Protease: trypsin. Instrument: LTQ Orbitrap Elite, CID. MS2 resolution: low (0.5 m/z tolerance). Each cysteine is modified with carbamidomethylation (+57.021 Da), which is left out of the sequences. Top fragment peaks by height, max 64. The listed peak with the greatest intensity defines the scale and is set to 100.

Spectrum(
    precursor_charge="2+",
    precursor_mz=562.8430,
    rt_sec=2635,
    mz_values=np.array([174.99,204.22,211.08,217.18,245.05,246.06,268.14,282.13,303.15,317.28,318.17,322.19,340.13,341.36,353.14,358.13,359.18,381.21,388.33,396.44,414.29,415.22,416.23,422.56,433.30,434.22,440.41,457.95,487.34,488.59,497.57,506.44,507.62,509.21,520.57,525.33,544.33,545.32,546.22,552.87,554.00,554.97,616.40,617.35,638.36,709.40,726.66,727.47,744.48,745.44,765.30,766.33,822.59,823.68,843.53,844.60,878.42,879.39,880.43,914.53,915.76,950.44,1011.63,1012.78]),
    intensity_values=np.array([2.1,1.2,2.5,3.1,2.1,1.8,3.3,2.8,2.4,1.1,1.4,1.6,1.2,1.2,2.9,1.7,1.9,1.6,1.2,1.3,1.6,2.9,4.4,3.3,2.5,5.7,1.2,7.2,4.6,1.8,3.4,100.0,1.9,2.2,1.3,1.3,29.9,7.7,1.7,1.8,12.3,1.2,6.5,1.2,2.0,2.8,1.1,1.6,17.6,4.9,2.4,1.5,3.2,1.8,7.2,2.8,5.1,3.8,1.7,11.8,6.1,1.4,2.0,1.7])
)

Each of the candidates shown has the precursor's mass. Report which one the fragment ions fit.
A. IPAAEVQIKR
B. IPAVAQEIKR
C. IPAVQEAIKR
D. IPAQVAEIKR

C - IPAVQEAIKR. Matched ions (b and y): 17 for A, 17 for B, 20 for C and 18 for D.

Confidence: very high
Fragment ions: 506.44 [y9++]; 744.48 [y6]; 554.00 [p-H2O++]; 914.53 [y8]; 457.95 [y8++]; 843.53 [y7]; 616.40 [y5]; 745.44 [y6 M+1]; 487.34 [y4]; 416.23 [y3]; 822.59 [b8]; 709.40 [b7]; 282.13 [b3]; 844.60 [y7 M+1]; 211.08 [b2]; 303.15 [y2]; 509.21 [b5]; 174.99 [y1]; 823.68 [b8 M+1]; 617.35 [y5 M+1]